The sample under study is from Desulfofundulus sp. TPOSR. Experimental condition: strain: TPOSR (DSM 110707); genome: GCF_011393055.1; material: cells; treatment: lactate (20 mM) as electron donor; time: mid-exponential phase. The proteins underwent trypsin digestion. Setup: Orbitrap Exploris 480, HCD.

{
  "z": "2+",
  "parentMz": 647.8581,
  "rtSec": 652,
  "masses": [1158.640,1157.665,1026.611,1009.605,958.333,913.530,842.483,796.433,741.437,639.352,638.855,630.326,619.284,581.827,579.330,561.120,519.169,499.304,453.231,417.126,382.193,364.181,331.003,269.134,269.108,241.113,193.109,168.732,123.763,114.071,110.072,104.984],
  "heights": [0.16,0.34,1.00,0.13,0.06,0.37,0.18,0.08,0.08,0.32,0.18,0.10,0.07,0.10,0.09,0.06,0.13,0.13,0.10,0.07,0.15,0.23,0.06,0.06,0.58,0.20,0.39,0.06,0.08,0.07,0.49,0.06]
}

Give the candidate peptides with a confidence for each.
{"HMLATNKPLRN": "secure"}

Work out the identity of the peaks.
110.07 = immonium H; 241.11 = a2; 269.11 = b2; 364.18 = b3-H2O; 382.19 = b3; 453.23 = b4; 499.30 = y4; 579.33 = y10++; 581.83 = b10++; 638.86 = prec-H2O++; 639.35 = prec-NH3++; 741.44 = y6; 796.43 = b7; 842.48 = y7; 913.53 = y8; 1009.61 = y9-NH3; 1026.61 = y9; 1157.67 = y10

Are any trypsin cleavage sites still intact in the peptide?
1, after R10.

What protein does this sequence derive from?
3-hydroxyacyl-CoA dehydrogenase (SAMN02745219_01818, A0A1M6GSR3, Desulfofundulus thermosubterraneus), residues 797 to 807.

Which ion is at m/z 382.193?
m/z 382.193 is due to b3, that is, the first 3 residues (HML), charge 1+.

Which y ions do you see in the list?
y4, y6, y7, y8, y9 and y10.